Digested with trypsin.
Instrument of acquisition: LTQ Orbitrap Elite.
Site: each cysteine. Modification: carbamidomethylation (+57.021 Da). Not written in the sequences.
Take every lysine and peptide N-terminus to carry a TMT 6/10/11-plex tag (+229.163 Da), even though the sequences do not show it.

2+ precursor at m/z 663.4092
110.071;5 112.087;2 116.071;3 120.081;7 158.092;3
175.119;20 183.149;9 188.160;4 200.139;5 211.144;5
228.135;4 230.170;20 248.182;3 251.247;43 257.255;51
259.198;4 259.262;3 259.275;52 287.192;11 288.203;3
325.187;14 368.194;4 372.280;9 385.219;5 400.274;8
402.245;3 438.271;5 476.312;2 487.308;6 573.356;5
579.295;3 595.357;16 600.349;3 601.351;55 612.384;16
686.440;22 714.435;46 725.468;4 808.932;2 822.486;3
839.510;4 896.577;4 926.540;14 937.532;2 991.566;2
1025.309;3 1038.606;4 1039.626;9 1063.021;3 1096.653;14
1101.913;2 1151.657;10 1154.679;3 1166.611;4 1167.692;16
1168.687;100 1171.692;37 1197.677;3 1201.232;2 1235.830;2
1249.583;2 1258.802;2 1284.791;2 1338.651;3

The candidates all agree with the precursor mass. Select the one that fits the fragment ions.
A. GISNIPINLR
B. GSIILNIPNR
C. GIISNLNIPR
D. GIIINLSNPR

Answer: A
Matched b and y fragment ions: 14 for A, 5 for B, 7 for C and 5 for D.

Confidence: very strong, 99%
Peak labels: 175.119 = y1, 288.203 = y2, 402.245 = y3, 612.384 = y5, 725.468 = y6, 839.510 = y7, 926.540 = y8, 1039.626 = y9, 287.192 = b1, 400.274 = b2, 487.308 = b3, 601.351 = b4, 714.435 = b5, 1038.606 = b8, 158.092 = y1-NH3, 385.219 = y3-NH3, 595.357 = y5-NH3, 822.486 = y7-NH3, 259.198 = a1, 372.280 = a2, 573.356 = a4, 686.440 = a5, 325.187 = int. NIP, 438.271 = int. NIPI, 112.087 = imm R-NH3, 230.170 = whole tag